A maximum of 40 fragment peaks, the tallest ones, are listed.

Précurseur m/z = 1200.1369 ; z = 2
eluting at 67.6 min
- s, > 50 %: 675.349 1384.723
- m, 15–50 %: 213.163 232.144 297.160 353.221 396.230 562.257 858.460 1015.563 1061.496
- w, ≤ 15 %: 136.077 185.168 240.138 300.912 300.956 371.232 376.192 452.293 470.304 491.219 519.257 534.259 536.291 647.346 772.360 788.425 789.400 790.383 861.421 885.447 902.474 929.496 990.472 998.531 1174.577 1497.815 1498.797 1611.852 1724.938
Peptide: LADDFILNIPIIAEAN[+0.9840]GVATDGR
Certainty: 0.98
PTMs: deamidation on N16; Chemical formula: C106H171N27O36; Monoisotopic mass: 2398.2380 Da; Bonds covered: 12 of 22; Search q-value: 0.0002
Fragment assignments:
232.144  y2
519.257  y5
675.349  y7
790.383  y8
861.421  y9
990.472  y10
1061.496  y11
1174.577  y12
1384.723  y14
1497.815  y15
1611.852  y16
562.257  b5
788.425  b7
902.474  b8
1015.563  b9
1724.938  b16
772.360  y8-18
885.447  b8-17
998.531  b9-17
534.259  a5
376.192  int DFI
491.219  int DDFI

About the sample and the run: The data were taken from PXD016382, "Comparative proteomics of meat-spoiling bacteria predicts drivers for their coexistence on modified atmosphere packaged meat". Recorded for this sample: material: bacterial cells; medium: meat simulation medium; time: exponential growth phase. The protease here was trypsin. Which instrument and fragmentation? Q Exactive HF-X and HCD.